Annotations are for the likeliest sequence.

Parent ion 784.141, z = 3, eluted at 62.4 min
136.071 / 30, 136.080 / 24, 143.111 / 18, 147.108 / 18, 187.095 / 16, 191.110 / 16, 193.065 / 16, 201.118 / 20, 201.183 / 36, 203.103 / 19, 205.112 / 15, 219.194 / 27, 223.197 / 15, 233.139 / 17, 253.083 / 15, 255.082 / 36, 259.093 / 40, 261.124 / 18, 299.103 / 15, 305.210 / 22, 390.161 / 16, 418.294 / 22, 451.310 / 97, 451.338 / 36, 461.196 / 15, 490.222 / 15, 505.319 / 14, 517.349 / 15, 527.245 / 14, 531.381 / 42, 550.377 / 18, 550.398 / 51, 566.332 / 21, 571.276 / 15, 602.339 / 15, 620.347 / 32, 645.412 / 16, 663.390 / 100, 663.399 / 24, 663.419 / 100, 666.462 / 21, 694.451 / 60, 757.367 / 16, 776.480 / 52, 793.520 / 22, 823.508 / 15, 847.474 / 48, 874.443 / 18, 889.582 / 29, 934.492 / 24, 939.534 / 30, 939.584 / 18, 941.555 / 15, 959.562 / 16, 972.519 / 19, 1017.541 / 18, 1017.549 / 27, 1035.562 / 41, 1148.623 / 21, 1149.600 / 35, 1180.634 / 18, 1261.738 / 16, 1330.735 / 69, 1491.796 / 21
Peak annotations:
y(1)+ +K[iTRAQ8plex] 451.310
y(3)+ +PD 663.399
y(4)+ +L 776.480
y(5)+ +L 889.582
b(2)+ +[iTRAQ8plex]-VT 505.319
b(3)+ +N[Deamidated] 620.347
b(6)+ +WGA 934.492
b(8)+ +TL 1148.623
b(3)-H2O+ 602.339
b(7)-H2O+ 1017.541
b(10)-H2O+ 1330.735
tag ion 305.210
Best candidate: [iTRAQ8plex]-VTN[Deamidated]WGATLISLLLPDK[iTRAQ8plex] - very likely
Chemical formula: C95[13C]14H180N24[15N]2O30 | Share of listed intensity explained: 23% | Bond coverage: 8 of 15 | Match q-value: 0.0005 | Observed mass: 2349.401 Da | Stretches of unproven order: V1-T2, W4-A6, T7-L8, I9-L11, P14-D15

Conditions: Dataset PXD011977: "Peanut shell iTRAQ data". Organism of origin: Arachis hypogaea. Experimental condition: run type: fraction series; material: shell; extract: high-pH reversed-phase peptide fraction; itraq channels: mixed treatment conditions. The proteins had been digested by trypsin. Run on TripleTOF 5600.